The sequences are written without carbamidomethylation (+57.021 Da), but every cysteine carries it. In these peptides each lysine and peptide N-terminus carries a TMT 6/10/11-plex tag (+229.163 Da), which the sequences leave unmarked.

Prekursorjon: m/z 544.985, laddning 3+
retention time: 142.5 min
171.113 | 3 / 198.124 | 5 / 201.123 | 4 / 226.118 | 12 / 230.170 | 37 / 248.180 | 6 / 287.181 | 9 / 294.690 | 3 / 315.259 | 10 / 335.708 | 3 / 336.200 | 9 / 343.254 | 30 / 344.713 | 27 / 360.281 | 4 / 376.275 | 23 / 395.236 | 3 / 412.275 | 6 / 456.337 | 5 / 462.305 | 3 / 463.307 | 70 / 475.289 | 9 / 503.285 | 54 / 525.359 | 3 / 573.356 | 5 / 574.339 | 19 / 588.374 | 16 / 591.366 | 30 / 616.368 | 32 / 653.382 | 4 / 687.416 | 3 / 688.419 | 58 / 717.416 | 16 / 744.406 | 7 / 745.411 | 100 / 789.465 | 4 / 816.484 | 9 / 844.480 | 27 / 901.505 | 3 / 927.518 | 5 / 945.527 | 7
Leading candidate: LCIEVTPQSK
Match confidence: 0.99
Also possible: none close
Modified residues: only the fixed ones
Elemental formula: C66[13C]8H127N15[15N]2O21S
Explained intensity: 93%
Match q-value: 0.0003
Protein match: ATP-binding cassette sub-family E member 1 (ABCE1, P61221)
Protein's organism: Homo sapiens
Precursor neutral mass: 1631.933 Da
Order taken from the database: none
Fragment ions:
y1+: 376.275
y2+: 463.307
y3+: 591.366
y4+: 688.419
y4++: 344.713
y5+: 789.465
y5++: 395.236
b1+: 343.254
b2+: 503.285
b3+: 616.368
b4+: 745.411
b5+: 844.480
b6+: 945.527
y3-H2O+: 573.356
y3-NH3+: 574.339
y3-H2O++: 287.181
y4-H2O++: 335.708
y4-NH3++: 336.200
b6-H2O+: 927.518
a1+: 315.259
a2+: 475.289
a3+: 588.374
a4+: 717.416
a5+: 816.484
int(PQ-CO): 198.124
int(VT): 201.123
int(PQ): 226.118
whole tag: 230.170

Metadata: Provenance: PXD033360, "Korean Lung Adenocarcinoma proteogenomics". The sample analysed here came from Homo sapiens. Sample details: material: lung tissue; clinical group: never-smoker lung adenocarcinoma without EGFR or ALK alteration; extract: tryptic peptides, high-pH reversed-phase fraction, global proteome; fraction: 11. enzyme=trypsin. Mass spectrometer: Q Exactive. Fragmentation method: HCD.